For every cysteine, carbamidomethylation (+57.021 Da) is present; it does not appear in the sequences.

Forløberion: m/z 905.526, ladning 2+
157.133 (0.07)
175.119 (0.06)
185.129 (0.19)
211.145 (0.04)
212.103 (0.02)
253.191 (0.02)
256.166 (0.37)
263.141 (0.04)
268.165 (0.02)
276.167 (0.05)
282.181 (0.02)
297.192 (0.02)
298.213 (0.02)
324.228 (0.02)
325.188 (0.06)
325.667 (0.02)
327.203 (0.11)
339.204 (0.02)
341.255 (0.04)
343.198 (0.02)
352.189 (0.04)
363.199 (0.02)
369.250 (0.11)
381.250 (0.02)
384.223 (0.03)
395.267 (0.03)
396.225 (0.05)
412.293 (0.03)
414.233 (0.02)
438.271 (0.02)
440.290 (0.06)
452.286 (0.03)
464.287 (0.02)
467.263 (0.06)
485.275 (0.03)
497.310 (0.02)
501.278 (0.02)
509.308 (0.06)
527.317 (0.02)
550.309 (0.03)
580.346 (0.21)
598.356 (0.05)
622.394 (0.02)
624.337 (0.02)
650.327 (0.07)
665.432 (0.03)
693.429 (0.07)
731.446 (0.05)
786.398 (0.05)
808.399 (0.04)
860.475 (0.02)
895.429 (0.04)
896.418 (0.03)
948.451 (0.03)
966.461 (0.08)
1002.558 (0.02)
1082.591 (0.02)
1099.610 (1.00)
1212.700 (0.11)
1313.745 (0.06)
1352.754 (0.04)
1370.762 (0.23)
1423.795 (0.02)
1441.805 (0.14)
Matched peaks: 175.119 -> y1+, 363.199 -> y3+, 731.446 -> y7+, 1002.558 -> y10+, 1099.610 -> y11+, 550.309 -> y11++, 1212.700 -> y12+, 1313.745 -> y13+, 1370.762 -> y14+, 1441.805 -> y15+, 185.129 -> b2+, 256.166 -> b3+, 369.250 -> b4+, 440.290 -> b5+, 497.310 -> b6+, 598.356 -> b7+, 1082.591 -> y11-NH3+, 1352.754 -> y14-H2O+, 1423.795 -> y15-H2O+, 580.346 -> b7-H2O+, 693.429 -> b8-H2O+, 157.133 -> a2+, 341.255 -> a4+, 412.293 -> a5+, 211.145 -> IP internal, 282.181 -> IPA internal, 298.213 -> LAL internal, 343.198 -> LAGT internal
Interpretation: ALALAGTIPAAEALALTSR [very strong]
Modifications: none
Molecular formula: C80H140N22O25
Backbone bonds with an ion: 11 of 18
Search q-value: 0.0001
Protein match: Aminopeptidase (MXAN_7158, Q1CWF2)
Taxon: Myxococcus xanthus
Measured neutral mass: 1809.037 Da

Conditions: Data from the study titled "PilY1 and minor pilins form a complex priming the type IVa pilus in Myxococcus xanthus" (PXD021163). Organism: Myxococcus xanthus DK 1622. Cells lysed in 2% SLS at 95 °C, reduced (TCEP), alkylated (iodoacetamide), acetone precipitated, trypsin digested, C18 desalted; nanoLC C18 120 min gradient on Q Exactive Plus, data-dependent MS/MS, label-free quantification (iBAQ). The sample: strain: DK1622 derivative. Protein digestion was performed with trypsin.